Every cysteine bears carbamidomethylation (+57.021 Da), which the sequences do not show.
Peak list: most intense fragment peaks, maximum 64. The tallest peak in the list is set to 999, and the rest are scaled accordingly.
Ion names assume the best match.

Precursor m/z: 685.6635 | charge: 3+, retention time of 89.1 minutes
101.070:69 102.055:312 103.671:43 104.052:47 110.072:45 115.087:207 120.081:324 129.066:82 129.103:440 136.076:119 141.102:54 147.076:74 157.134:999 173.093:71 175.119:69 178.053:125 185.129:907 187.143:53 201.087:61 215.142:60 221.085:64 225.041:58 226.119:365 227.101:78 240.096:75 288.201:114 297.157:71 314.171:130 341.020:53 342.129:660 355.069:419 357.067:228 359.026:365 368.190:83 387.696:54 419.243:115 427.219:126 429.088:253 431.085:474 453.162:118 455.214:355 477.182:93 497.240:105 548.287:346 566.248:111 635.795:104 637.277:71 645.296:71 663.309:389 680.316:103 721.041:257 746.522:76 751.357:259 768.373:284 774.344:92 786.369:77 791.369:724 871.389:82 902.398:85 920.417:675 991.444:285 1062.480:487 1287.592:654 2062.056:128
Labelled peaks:
| m/z | ion |
|---|---|
| 288.201 | y2 |
| 419.243 | y3 |
| 548.287 | y4 |
| 663.309 | y5 |
| 791.369 | y6 |
| 920.417 | y7 |
| 991.444 | y8 |
| 1062.480 | y9 |
| 1287.592 | y11 |
| 185.129 | b2 |
| 314.171 | b3 |
| 768.373 | b7 |
| 645.296 | y5-18 |
| 774.344 | y6-17 |
| 902.398 | y7-18 |
| 635.795 | y11-17(2+) |
| 637.277 | b6-18 |
| 157.134 | a2 |
| 173.093 | internal AE-28 |
| 201.087 | internal AE |
| 226.119 | internal PQ |
| 227.101 | internal EP |
| 342.129 | internal PED |
| 368.190 | internal PQAA |
| 455.214 | internal PEDL |
| 101.070 | immonium Q |
| 102.055 | immonium E |
| 104.052 | immonium M |
Plausible peptides:
* ALEPEDLPQAAEQDEMRL: 99%
Mods: none; Molecular formula: C86H139N23O33S; Calculated monoisotopic mass: 2053.9626 Da; Precursor error: +2.9 ppm; Backbone bonds with an ion: 11 of 17; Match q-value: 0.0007; From protein: Somatostatin (Sst, P60041); Organism: Mus musculus; Measured neutral mass: 2053.969 Da; Order taken from the database: A1-L2, P4-L7, P8-Q9, R17-L18

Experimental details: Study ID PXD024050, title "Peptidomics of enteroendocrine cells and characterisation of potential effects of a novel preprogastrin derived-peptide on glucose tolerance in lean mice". Sample origin: Mus musculus. The workflow contained no protease digestion step. Analysis was carried out on Q Exactive.